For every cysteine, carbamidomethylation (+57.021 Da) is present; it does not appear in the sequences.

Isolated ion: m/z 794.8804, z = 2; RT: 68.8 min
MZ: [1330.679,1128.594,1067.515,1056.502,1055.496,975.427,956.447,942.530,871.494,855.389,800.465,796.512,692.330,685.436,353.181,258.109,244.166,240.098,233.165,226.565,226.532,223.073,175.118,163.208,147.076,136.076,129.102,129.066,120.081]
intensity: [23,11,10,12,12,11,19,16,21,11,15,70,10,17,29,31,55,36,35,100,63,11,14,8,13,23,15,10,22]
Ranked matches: {"EQLYVTYFEGDPK": "confident"}
Bonds covered: 6 of 12
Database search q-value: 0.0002
Protein match: Alanine--tRNA ligase (ALA1, S8E422)
Location: 135-147
Neutral mass: 1587.746 Da
Annotated peaks:
120.081  F immonium
129.102  y1-H2O
136.076  Y immonium
240.098  b2-H2O
244.166  y2
258.109  b2
353.181  b3-H2O
692.330  y6
855.389  y7
956.447  y8
1055.496  y9
1056.502  y9 iso1

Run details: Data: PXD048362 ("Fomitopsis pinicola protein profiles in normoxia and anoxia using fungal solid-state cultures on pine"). The sample was obtained from Fomitopsis pinicola. The proteins underwent trypsin digestion. Source instrument: Orbitrap Exploris 480.